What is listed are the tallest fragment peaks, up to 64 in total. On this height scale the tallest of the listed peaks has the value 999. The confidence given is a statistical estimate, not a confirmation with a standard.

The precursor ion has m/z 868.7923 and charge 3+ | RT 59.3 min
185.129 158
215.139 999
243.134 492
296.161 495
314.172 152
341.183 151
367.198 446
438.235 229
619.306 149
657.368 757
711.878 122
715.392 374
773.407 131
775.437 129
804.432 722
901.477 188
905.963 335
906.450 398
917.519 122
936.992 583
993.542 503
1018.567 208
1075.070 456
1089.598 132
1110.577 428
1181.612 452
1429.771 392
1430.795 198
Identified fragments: {"185.129": "internal IA", "215.139": "a_2+", "243.134": "b_2+", "296.161": "b_3-H2O+", "314.172": "b_3+", "341.183": "internal PDK", "367.198": "b_4-H2O+", "438.235": "b_5-H2O+", "619.306": "b_6+", "657.368": "y_6+", "715.392": "y_13++", "804.432": "y_7+", "901.477": "y_17++", "917.519": "y_8+", "936.992": "y_18++", "993.542": "y_19++", "1018.567": "y_9+", "1075.070": "y_20++", "1089.598": "y_10+", "1110.577": "y_21++", "1181.612": "y_23++", "1429.771": "y_13+"}
ID: EIAAAYIASGLDPDKATIFPQSAVR
Confidence in the match: near certain
Modifications: none
Elemental formula: C117H186N30O37
Calculated monoisotopic mass: 2603.3595 Da
Precursor error: -1.7 ppm
Explained intensity: 87%
Bonds covered: 13 of 24
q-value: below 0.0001
Taxon: Caulobacter vibrioides
Stretches of unproven order: E1-I2, S9-D12, P13-K15, P20-R25

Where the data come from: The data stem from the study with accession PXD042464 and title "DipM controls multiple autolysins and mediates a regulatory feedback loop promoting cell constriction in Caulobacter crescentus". Sample organism: Caulobacter vibrioides. Experimental condition: strain: NA1000 derivative; material: cells; extract: anti-FLAG co-immunoprecipitation after formaldehyde crosslinking. Peptides were generated by digestion with trypsin. The spectra come from Q Exactive Plus, and fragmentation was by HCD.